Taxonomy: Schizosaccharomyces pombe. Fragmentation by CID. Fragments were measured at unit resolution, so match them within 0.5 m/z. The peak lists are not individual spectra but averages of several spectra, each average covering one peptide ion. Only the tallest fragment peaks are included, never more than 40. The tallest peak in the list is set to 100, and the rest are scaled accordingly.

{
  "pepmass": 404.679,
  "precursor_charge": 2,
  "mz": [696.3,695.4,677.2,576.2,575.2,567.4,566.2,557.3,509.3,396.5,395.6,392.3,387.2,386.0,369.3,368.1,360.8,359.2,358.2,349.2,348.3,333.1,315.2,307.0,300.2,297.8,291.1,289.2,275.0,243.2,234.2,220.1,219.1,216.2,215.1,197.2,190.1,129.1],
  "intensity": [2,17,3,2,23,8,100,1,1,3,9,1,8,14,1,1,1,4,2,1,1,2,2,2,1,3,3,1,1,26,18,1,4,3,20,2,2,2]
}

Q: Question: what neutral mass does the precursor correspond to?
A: 807.343 Da; that is (m/z − 1.00728) times 2.

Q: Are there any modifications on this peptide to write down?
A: Yes, the following: carbamidomethylation on C4.

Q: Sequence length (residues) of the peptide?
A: Residues: 7.

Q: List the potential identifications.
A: IEGC(cam)DSK, confident

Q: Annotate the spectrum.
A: {"215.1": "a2", "234.2": "y2", "243.2": "b2", "395.6": "prec-H2O^2", "566.2": "y5", "575.2": "b5", "576.2": "b5+i", "677.2": "y6-H2O", "695.4": "y6", "696.3": "y6+i"}

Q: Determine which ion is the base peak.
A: For m/z 566.2, the assignment is y5: the last 5 residues (GCDSK), charge 1+.